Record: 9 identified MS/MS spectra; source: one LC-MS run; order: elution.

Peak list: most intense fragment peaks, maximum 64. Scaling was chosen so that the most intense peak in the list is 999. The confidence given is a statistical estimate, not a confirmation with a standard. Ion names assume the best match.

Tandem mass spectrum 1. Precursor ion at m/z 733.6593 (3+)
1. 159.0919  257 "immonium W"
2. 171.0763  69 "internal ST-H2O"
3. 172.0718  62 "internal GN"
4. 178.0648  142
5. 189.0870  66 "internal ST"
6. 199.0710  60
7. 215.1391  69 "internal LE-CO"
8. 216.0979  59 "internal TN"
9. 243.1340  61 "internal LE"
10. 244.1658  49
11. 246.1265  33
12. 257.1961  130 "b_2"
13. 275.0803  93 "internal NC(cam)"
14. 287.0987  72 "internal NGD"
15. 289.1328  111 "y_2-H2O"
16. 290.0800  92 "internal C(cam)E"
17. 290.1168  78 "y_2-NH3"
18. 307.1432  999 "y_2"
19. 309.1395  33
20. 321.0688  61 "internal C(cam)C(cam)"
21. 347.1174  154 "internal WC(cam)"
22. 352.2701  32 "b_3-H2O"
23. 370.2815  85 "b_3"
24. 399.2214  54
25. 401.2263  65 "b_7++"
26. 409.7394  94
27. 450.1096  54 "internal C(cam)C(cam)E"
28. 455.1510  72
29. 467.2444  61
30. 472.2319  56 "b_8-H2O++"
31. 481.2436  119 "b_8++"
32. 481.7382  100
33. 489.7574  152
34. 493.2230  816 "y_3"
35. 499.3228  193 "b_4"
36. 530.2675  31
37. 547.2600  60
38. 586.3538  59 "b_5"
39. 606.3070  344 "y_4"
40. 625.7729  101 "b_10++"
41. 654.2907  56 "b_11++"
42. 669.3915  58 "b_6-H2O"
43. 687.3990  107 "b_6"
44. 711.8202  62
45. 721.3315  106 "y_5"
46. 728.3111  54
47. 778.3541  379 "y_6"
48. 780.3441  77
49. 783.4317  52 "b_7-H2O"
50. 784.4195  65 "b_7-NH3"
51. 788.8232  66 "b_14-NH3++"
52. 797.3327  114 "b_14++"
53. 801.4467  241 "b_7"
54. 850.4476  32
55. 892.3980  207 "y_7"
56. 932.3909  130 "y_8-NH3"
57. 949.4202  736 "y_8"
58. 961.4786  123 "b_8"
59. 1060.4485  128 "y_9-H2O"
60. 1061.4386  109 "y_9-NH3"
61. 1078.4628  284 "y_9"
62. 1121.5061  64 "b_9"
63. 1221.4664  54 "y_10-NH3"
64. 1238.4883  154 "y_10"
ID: KKLESTNC(cam)C(cam)EGNGDIWC(cam)K [99%]
Chemical formula: C89H143N27O32S3; Calculated monoisotopic mass: 2197.9555 Da; Intensity explained: 87%; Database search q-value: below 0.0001; From protein: Cysteine and glycine-rich protein (muscle Lim 1.2, I2G9D7); Position in protein: 43-60

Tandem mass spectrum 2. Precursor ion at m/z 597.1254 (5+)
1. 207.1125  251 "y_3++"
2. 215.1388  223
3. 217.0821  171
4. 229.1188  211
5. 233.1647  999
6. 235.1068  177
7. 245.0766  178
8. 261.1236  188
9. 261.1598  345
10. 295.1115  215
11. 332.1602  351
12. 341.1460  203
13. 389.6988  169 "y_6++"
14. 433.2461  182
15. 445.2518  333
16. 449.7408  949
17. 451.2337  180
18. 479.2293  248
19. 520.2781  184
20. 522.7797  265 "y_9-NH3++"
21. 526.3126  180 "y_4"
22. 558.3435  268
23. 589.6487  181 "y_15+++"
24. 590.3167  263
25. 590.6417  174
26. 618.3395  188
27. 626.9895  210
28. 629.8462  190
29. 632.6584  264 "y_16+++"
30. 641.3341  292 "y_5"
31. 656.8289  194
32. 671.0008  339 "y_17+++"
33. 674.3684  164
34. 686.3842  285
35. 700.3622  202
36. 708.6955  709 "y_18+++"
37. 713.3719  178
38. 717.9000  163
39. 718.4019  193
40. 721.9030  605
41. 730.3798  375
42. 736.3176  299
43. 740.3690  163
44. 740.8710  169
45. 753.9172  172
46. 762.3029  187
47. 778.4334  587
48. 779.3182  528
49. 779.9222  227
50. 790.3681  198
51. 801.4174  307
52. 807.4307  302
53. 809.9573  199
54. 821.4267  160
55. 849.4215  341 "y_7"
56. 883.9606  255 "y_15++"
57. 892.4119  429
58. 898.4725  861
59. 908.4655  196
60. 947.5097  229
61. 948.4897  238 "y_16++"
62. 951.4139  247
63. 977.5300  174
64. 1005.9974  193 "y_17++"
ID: IQDIKFLLDEGYEDKIVIAHDIHTR [90%]
Chemical formula: C135H213N35O41; Calculated monoisotopic mass: 2980.5658 Da; Intensity explained: 20%; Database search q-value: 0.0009; From protein: Phosphotriesterase-related protein (v1g177083, A7RFA1); Position in protein: 279-303

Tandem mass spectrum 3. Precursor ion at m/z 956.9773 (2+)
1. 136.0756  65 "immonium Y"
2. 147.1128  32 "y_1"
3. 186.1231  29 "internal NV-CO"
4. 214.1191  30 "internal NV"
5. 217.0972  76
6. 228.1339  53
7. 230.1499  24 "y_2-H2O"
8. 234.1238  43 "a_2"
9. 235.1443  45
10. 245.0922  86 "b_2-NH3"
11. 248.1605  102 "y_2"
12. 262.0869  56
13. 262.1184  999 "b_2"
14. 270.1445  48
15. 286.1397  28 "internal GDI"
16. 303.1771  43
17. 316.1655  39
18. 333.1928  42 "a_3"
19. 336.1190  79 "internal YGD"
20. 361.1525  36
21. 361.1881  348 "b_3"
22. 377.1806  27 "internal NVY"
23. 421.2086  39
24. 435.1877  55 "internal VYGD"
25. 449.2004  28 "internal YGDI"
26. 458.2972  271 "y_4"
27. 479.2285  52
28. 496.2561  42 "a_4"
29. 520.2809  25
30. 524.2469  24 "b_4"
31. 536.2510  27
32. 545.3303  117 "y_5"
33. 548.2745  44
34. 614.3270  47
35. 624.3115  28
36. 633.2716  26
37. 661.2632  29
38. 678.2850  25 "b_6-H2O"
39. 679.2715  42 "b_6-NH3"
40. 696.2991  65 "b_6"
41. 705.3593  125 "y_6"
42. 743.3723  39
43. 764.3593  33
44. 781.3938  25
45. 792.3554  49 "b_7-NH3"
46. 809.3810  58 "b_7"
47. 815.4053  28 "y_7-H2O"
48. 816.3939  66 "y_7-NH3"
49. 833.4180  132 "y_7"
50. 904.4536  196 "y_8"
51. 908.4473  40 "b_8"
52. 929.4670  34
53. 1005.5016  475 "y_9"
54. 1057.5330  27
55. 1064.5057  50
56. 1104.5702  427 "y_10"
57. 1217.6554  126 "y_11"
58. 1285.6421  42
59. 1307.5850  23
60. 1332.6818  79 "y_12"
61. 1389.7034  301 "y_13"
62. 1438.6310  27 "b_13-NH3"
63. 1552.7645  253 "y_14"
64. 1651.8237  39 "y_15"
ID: FNVYGDIVTAQC(cam)SPITK [99%]
Chemical formula: C85H133N21O27S; Calculated monoisotopic mass: 1911.9400 Da; Intensity explained: 84%; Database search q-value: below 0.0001; From protein: FAS1 domain-containing protein (NEMVEDRAFT_v1g170371, A7SGF7); Position in protein: 72-88
Further peaks fit a co-eluting peptide: LNITSVDIQSVEPVDQR (2+, m/z 957.00): b_2 228.1339, y_2 303.1771, y_5 614.3270, y_6 743.3723, y_8 929.4670, y_9 1057.5330, y_11 1285.6421

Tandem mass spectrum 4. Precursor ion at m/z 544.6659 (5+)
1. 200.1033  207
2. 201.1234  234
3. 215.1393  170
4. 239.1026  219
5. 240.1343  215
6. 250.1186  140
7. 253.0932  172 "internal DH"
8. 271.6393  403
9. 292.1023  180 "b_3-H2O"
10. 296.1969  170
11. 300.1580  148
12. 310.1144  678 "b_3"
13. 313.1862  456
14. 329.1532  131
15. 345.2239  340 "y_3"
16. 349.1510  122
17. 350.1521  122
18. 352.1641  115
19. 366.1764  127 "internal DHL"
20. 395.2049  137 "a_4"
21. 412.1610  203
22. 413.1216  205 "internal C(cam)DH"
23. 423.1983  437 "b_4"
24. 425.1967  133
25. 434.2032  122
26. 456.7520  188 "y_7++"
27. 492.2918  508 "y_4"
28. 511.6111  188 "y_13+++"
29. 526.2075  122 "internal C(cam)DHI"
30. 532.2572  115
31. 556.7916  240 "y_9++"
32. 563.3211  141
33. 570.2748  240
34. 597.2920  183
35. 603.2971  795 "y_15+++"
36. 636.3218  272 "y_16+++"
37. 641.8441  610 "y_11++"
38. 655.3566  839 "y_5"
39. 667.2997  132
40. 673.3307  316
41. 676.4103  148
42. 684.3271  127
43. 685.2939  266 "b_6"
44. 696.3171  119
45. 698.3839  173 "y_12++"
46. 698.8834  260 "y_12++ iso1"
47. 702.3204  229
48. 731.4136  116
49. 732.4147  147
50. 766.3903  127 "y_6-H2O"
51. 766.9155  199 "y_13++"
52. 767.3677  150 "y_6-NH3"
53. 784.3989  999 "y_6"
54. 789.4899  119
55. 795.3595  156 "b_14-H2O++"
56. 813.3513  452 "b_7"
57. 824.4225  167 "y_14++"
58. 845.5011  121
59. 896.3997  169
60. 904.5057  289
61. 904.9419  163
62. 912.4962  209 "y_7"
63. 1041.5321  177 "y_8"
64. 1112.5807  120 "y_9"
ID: GDHLFDQVC(cam)DHIGLAEKEYFGLR [99%]
Chemical formula: C121H179N33O37S; Calculated monoisotopic mass: 2718.2860 Da; Intensity explained: 61%; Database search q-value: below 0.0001; From protein: FERM domain-containing protein (NEMVEDRAFT_v1g176215, A7T1E3); Position in protein: 30-52

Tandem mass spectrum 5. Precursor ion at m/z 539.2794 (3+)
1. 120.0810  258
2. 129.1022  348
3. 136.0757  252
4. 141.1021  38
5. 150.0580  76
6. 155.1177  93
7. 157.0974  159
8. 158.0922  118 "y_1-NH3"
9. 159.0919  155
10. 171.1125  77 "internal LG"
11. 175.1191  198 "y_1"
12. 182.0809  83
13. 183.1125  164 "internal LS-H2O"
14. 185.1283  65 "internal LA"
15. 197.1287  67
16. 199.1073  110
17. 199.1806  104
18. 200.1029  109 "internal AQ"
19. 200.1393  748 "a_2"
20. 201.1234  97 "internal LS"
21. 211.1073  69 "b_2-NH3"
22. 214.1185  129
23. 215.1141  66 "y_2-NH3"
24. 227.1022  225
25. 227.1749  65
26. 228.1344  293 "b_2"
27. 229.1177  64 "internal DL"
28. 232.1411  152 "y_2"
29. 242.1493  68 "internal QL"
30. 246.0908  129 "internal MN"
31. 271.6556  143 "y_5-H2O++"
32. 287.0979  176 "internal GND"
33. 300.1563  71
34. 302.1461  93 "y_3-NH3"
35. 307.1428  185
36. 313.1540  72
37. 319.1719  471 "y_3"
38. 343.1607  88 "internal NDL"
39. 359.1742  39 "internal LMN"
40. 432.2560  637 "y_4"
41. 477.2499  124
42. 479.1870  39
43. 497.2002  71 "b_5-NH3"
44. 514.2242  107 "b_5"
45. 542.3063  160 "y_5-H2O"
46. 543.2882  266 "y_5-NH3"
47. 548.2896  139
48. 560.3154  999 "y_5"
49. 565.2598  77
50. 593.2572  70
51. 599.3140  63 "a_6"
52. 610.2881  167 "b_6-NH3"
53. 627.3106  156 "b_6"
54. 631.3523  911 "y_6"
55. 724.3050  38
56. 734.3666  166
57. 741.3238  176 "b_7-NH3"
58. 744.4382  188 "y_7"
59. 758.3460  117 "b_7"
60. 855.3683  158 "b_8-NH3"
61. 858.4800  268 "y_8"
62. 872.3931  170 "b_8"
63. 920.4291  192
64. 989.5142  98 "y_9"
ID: NLGNDLMNLAQLSGR [99%]
Chemical formula: C66H114N22O23S; Calculated monoisotopic mass: 1614.8148 Da; Intensity explained: 71%; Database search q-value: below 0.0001; From protein: Catenin alpha (NEMVEDRAFT_v1g82641, A7RIF5); Position in protein: 164-178

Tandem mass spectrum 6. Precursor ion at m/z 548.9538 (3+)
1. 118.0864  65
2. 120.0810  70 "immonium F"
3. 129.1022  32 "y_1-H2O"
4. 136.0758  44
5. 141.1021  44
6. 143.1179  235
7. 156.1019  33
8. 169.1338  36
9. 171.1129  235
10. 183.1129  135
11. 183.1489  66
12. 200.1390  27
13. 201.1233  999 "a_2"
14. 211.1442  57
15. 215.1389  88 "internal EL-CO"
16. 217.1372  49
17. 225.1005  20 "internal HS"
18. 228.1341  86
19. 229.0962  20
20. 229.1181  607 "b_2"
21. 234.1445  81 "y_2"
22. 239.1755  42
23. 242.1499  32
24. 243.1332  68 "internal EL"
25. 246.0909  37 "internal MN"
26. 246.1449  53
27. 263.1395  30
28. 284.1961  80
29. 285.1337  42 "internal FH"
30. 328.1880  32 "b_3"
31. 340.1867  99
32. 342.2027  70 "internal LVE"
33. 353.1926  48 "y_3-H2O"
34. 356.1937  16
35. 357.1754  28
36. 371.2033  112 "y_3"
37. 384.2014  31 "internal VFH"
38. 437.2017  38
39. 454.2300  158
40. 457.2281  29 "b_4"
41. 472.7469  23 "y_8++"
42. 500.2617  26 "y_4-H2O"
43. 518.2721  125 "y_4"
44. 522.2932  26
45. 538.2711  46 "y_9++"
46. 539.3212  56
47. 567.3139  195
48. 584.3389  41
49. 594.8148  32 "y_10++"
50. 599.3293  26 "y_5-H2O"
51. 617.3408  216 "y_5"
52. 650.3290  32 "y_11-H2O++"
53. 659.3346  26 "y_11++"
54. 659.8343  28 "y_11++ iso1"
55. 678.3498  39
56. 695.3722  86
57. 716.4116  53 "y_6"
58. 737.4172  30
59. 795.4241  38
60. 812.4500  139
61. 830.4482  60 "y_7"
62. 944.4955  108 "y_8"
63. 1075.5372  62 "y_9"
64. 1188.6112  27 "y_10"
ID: DLVELMNNVVFHSK [99%]
Chemical formula: C73H117N19O22S; Calculated monoisotopic mass: 1643.8341 Da; Intensity explained: 58%; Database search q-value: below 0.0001; From protein: Nck-associated protein 1 homolog (napA, A7RU46); Position in protein: 510-523

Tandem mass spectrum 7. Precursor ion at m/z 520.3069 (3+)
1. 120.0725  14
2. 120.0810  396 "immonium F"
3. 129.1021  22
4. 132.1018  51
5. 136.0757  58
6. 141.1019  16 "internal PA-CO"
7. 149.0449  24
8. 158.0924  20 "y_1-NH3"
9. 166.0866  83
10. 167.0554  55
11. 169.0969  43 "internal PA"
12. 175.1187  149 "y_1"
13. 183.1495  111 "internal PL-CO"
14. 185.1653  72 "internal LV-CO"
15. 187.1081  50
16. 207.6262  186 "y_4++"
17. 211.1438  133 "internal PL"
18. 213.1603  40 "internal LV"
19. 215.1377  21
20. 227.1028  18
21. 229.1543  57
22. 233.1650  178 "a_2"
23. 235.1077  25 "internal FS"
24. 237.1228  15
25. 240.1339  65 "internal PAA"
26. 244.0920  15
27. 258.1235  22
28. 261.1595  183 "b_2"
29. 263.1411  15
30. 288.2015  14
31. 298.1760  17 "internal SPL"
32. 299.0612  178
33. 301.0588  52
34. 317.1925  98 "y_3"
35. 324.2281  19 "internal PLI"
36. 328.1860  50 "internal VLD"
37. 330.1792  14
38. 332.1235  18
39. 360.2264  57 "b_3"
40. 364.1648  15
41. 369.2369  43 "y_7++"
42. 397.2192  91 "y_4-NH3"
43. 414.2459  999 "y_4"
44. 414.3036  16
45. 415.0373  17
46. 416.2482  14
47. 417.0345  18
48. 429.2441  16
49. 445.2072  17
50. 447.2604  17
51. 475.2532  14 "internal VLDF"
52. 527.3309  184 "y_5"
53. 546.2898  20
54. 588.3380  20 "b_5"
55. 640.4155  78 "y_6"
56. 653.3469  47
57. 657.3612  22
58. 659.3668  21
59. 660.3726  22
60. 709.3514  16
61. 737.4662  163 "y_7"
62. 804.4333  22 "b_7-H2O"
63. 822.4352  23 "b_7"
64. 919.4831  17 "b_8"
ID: FLVLDFSPLIPAAR [99%]
Chemical formula: C76H119N17O18; Calculated monoisotopic mass: 1557.8919 Da; Intensity explained: 77%; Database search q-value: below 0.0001; From protein: 15-oxoprostaglandin 13-reductase (NEMVEDRAFT_v1g165928, A7S3A7); Position in protein: 292-305

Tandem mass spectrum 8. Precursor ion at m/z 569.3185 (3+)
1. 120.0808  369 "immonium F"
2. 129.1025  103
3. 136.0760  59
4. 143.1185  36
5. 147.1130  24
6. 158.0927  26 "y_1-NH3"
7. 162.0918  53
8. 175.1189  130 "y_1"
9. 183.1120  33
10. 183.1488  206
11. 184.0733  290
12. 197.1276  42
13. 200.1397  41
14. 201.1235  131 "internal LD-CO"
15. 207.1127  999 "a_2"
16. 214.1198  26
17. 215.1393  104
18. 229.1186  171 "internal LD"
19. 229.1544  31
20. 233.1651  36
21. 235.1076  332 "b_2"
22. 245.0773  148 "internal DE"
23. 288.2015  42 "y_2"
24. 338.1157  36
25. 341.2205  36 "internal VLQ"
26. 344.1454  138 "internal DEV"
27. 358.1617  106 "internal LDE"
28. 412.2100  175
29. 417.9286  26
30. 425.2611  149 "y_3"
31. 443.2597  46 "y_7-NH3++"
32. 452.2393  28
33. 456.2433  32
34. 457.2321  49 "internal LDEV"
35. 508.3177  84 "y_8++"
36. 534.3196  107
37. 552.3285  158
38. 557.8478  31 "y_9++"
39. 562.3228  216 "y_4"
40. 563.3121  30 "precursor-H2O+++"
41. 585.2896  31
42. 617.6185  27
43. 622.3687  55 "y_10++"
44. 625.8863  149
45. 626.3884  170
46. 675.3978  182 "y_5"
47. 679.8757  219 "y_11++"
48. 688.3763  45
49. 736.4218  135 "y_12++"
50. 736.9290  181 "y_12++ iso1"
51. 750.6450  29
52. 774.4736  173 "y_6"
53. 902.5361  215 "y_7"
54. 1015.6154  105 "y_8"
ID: SFLDEVLQVIHHLR [99%]
Chemical formula: C78H124N22O21; Calculated monoisotopic mass: 1704.9311 Da; Intensity explained: 68%; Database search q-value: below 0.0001; From protein: Pyridoxal kinase (NEMVEDRAFT_v1g102093, A7S2M3); Position in protein: 91-104

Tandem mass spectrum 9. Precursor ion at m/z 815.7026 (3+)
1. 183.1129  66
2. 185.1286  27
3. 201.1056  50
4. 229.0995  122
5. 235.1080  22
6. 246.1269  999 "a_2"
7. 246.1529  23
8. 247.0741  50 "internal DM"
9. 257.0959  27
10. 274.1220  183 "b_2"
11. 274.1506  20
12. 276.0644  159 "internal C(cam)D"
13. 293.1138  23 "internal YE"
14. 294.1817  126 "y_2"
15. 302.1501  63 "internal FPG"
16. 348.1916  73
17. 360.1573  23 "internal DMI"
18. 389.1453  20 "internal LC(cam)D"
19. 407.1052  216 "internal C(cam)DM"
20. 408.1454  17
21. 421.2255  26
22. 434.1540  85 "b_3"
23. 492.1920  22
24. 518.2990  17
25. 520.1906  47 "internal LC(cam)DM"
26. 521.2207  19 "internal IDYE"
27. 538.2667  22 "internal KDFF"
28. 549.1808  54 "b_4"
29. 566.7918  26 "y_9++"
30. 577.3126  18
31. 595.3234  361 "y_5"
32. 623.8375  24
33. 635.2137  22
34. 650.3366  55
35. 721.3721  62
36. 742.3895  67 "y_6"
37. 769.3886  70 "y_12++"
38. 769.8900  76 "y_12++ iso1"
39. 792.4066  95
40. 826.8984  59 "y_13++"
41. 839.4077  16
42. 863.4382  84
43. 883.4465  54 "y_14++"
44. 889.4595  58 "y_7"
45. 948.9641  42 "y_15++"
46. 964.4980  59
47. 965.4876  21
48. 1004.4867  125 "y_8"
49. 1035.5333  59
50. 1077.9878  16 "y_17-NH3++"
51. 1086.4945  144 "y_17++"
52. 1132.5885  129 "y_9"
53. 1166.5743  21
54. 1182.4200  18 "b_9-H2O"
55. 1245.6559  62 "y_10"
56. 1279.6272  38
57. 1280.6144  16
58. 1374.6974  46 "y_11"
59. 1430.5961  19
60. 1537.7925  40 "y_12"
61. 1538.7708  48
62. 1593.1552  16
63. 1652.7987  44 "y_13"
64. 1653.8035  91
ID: C(cam)LC(cam)DMIDYEIKDFFPGFFK [99%]
Chemical formula: C114H161N23O31S3; Calculated monoisotopic mass: 2444.0891 Da; Intensity explained: 73%; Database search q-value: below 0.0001; From protein: glutathione transferase (NEMVEDRAFT_v1g226731, A7S182); Position in protein: 95-113

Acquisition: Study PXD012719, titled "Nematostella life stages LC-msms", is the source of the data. Sampled organism(s): Nematostella vectensis. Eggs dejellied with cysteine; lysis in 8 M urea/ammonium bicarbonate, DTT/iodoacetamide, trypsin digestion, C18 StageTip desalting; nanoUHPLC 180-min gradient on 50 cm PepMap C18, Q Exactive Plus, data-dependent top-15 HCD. Proteins were cut into peptides with trypsin. The spectra were recorded with HCD fragmentation.